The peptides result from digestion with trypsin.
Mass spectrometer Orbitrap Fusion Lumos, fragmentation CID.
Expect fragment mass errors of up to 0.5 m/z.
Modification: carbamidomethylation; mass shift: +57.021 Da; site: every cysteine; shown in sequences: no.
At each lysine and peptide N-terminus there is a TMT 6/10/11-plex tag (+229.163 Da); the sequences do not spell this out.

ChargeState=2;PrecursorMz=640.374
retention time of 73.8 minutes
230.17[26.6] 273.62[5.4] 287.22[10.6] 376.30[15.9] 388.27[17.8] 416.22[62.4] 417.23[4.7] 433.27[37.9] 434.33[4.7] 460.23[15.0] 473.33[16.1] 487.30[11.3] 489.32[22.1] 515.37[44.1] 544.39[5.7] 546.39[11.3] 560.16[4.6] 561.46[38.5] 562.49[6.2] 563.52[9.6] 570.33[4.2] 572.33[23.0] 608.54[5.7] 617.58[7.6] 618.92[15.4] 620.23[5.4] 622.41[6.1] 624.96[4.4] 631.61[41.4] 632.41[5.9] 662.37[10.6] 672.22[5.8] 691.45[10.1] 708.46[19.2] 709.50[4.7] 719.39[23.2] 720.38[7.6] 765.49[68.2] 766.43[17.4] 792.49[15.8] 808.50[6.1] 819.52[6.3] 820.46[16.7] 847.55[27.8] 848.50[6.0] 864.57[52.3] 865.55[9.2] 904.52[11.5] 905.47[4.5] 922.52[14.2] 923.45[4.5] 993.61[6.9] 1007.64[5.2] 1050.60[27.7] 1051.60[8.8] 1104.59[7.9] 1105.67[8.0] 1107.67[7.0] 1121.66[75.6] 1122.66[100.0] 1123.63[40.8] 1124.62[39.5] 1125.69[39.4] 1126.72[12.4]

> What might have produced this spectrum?
GEVGFQGK
P(correct): 99%

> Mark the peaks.
376.30  y1 +K
433.27  y2 +G
561.46  y3 +Q
708.46  y4 +F
765.49  y5 +G
864.57  y6 +V
993.61  y7 +E
287.22  b1 +G
416.22  b2 +E
515.37  b3 +V
572.33  b4 +G
719.39  b5 +F
904.52  b7 +QG
388.27  a2
487.30  a3
819.52  a6
691.45  y4-NH3 or a5
847.55  b6 or y6-NH3
631.61  precursor-H2O++
417.23  b2 M+1
434.33  y2 M+1
562.49  y3 M+1
709.50  y4 M+1
720.38  b5 M+1
766.43  y5 M+1
865.55  y6 M+1
905.47  b7 M+1